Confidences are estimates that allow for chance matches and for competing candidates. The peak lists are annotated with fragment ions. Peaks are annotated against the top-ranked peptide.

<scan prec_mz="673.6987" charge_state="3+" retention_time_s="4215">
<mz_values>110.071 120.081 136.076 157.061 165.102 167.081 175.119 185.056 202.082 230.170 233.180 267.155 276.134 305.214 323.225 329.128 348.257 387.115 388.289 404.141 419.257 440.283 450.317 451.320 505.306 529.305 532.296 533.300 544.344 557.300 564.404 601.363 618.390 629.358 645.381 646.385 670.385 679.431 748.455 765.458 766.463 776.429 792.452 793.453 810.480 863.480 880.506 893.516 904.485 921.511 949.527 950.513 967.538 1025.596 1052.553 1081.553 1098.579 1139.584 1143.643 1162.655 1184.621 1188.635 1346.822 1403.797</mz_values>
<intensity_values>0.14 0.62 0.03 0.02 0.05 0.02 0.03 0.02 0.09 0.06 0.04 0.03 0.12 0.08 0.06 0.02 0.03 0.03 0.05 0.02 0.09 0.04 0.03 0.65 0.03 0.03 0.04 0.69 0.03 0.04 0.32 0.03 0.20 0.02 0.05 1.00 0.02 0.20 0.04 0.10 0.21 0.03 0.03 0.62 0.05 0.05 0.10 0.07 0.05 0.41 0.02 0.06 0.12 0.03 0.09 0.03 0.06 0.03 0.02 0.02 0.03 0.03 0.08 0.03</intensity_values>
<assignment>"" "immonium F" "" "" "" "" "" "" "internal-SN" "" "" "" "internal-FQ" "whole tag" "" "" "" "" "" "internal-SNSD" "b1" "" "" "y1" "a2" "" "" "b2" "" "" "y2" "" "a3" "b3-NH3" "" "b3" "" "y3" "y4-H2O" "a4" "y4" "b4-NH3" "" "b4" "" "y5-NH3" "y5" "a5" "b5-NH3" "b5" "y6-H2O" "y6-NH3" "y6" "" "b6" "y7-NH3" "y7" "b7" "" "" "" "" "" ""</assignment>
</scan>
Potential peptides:
  (+304.21)-NNLFQMSNSDIK(+304.21) (confidence 99%)
Chemical formula: C75[13C]14H145N19[15N]4O27S
Calculated monoisotopic mass: 2018.0752 Da
Backbone bonds with an ion: 11 of 11
Residues the ladder does not order: none

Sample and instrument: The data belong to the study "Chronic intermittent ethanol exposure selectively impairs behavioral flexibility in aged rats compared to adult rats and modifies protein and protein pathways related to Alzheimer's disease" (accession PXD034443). The sample material stems from Rattus norvegicus. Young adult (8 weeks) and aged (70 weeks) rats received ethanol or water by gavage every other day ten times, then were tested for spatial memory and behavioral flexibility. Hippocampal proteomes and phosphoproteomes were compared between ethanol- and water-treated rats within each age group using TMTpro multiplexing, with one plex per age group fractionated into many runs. Digestion protease: trypsin. The mass spectrometer used for acquisition was Q Exactive HF.